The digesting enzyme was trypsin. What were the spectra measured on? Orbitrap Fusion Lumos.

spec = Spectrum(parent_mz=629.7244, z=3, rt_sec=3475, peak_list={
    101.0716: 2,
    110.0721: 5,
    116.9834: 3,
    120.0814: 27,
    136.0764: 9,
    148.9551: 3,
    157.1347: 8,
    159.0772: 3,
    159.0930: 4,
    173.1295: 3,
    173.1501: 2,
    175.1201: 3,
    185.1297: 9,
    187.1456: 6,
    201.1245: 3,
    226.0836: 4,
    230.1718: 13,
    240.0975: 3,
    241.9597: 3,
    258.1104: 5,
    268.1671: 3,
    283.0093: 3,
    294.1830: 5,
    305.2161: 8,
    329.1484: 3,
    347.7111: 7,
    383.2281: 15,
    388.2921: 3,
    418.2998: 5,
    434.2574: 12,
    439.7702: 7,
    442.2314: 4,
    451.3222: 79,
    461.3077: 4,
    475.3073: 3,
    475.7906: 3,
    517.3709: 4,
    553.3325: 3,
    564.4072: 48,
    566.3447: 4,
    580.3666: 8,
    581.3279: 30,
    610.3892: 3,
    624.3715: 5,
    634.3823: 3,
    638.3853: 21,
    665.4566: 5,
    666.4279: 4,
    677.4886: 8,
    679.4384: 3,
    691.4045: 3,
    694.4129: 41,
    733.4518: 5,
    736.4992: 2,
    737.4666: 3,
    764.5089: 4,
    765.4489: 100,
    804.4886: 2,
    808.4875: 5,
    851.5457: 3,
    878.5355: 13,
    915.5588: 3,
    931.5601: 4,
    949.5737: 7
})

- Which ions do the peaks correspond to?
  y1 +K[TMTpro] = 451.3222, y2 +L = 564.4072, y3 +L = 677.4886, b1 +[TMTpro]-E = 434.2574, b2 +F = 581.3279, b3 +L = 694.4129, b4 +A = 765.4489, b5 +L = 878.5355, b6 +A = 949.5737, b6-H2O = 931.5601, a2 = 553.3325, LA-CO internal = 157.1347, AS internal = 159.0772, SL-CO internal = 173.1295, LA internal = 185.1297, SL internal = 201.1245, imm. F = 120.0814, tag ion = 305.2161

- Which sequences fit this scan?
  [TMTpro]-EFLALASSSLLK[TMTpro]
Certainty: 99%
Alternatives: none